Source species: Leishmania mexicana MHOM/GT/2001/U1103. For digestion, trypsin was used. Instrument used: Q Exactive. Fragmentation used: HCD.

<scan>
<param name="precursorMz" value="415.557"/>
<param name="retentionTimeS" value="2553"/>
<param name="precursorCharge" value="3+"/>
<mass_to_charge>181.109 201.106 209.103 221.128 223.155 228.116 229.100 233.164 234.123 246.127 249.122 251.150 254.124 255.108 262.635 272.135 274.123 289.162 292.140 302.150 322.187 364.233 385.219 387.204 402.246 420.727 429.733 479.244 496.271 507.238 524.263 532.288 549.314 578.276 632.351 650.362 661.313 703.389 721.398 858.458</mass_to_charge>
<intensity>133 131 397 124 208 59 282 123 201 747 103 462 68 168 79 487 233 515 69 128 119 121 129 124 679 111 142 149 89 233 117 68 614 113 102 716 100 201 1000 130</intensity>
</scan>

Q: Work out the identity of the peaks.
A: 289.162 (y2+ +NR), 402.246 (y3+ +I), 549.314 (y4+ +F), 650.362 (y5+ +T), 721.398 (y6+ +A), 858.458 (y7+ +H), 429.733 (y7++), 274.123 (b2+ +C[Carbamidomethyl]L), 387.204 (b3+ +L), 524.263 (b4+ +H), 262.635 (b4++), 272.135 (y2-NH3+), 385.219 (y3-NH3+), 532.288 (y4-NH3+), 632.351 (y5-H2O+), 703.389 (y6-H2O+), 420.727 (y7-H2O++), 246.127 (a2+), 496.271 (a4+), 181.109 (int HA-CO), 209.103 (int HA), 221.128 (int TF-CO), 223.155 (int LH-CO), 249.122 (int TF), 251.150 (int LH), 322.187 (int LHA), 364.233 (int LLH)

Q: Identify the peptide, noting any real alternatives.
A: C[Carbamidomethyl]LLHATFINR, probability 99%

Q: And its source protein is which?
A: Soluble NSF attachment protein, SNAP family protein (LMXM_02_0310, E9AJJ4), residues 317 to 326.

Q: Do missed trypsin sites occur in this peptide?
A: The peptide contains none.

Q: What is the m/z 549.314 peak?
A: m/z 549.314 is identified as y4+, representing the last 4 residues (FINR), charge 1+.

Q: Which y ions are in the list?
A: y2, y3, y4, y5, y6 and y7.